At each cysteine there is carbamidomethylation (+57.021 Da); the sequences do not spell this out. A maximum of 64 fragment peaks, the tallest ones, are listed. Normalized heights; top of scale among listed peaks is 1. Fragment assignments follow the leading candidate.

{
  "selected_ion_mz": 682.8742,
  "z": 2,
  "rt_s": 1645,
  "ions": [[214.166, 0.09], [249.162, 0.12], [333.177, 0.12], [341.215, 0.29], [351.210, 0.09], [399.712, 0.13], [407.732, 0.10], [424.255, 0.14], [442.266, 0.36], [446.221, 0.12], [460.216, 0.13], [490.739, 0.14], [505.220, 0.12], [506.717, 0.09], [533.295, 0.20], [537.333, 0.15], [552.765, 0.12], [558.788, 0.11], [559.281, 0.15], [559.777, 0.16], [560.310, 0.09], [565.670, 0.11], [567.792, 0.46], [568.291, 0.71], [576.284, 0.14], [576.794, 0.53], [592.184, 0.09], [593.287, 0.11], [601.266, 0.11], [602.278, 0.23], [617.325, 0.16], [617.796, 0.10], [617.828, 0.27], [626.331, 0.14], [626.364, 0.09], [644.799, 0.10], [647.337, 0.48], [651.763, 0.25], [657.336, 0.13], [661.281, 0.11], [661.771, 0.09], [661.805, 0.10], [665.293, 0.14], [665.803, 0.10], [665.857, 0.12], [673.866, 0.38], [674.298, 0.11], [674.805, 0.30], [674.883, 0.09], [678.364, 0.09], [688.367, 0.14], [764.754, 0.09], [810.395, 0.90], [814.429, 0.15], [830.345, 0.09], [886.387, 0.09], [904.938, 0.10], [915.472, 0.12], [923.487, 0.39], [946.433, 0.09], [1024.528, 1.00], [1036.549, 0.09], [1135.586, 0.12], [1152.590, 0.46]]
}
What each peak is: {"y3 +ADK": 333.177, "y5 +TV": 533.295, "y6 +N": 647.337, "y7 +Y": 810.395, "y8 +L": 923.487, "y9 +T": 1024.528, "y10 +Q": 1152.590, "y10^2+": 576.794, "y11^2+ +V": 626.331, "b3 +IVQ": 341.215, "b4 +T": 442.266, "y10-H2O^2+": 567.792, "y10-NH3^2+": 568.291, "y11-H2O^2+": 617.325, "y11-NH3^2+": 617.828, "b4-H2O": 424.255, "b5-H2O": 537.333, "parent-H2O^2+": 673.866}
Sequences that fit:
  IVQTLYNTVADK (99%)
Modified residues: none; Error: -0.6 ppm; Matched intensity: 56%; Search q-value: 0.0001; Stretches of unproven order: T8-V9, A10-K12

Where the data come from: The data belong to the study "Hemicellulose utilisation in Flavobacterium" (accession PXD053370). The sample derives from Flavobacterium sp. F52. Experimental condition: material: whole cells; medium: minimal A medium with glucose. Enzyme: trypsin. MS used: Orbitrap Fusion.